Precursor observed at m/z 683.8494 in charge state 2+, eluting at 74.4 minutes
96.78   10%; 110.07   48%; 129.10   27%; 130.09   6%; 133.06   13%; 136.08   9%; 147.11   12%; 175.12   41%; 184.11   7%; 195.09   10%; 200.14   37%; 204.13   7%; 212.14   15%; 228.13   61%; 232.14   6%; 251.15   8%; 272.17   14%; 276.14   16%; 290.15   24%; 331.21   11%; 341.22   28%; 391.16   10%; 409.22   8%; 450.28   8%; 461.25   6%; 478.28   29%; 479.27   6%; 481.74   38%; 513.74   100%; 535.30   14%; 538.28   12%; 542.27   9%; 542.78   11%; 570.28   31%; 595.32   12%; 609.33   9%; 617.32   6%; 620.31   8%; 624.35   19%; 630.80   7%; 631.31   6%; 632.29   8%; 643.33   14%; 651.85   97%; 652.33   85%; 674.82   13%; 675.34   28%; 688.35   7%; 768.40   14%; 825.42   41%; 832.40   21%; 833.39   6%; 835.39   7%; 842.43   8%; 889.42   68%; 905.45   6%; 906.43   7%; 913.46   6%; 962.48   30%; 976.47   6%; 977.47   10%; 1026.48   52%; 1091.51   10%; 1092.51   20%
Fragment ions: imm(H) (110.07), y1 (175.12), internal HG (195.09), a2 (200.14), b2 (228.13), y2 (232.14), internal LH (251.15), y3 (331.21), b3 (341.22), b4 (478.28), y9-CH4SO++ (481.74), y9++ (513.74), b5 (535.30), y10-CH4SO++ (538.28), y10++ (570.28), parent-CH4SO++ (651.85), parent-NH3++ (675.34), y7-CH4SO (768.40), y8-CH4SO (825.42), y7 (832.40), y8 (889.42), y9-CH4SO (962.48), y9 (1026.48)
Best candidate: NLLHGPM[Oxidation]QEVGR [90%]
Mods: oxidation on M7
Monoisotopic mass: 1365.6823 Da
Mass error: +1.4 ppm
Explained intensity: 62%
Bonds covered: 7 of 11
Observed mass: 1365.684 Da
Stretches of unproven order: N1-L2, P6-E9

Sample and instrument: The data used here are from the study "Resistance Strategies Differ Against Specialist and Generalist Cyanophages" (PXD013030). The proteins were cleaved with trypsin. Fragmentation: HCD; instrument: Q Exactive.